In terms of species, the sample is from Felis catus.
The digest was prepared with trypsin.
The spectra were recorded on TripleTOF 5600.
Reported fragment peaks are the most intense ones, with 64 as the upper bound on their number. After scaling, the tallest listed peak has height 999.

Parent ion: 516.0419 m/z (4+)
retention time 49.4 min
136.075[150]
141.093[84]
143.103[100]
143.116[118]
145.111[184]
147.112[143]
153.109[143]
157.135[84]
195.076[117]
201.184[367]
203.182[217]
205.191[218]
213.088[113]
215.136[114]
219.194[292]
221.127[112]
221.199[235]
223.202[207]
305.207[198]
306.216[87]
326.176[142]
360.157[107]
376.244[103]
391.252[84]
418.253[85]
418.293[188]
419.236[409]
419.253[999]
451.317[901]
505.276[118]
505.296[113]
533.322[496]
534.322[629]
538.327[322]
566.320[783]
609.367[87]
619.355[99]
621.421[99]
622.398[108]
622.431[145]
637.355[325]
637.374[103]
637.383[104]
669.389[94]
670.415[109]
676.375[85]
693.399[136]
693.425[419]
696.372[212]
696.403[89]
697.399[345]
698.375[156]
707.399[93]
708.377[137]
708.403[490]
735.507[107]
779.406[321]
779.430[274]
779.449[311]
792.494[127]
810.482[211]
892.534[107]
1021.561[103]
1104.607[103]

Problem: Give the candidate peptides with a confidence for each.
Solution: [+304.2054]-NFAAALETFVGGQK[+304.2054]
Chance of being right: 0.99

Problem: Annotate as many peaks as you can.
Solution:
419.253 b1
451.317 y1
538.327 a2
566.320 b2
609.367 a3
619.355 b3-18
637.355 b3
693.425 y4
708.403 b4
779.430 b5
792.494 y5
892.534 b6
1021.561 b7
1104.607 b8-18

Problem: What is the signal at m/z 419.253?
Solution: What appears at m/z 419.253 is b1, namely the first residue (N), charge 1+.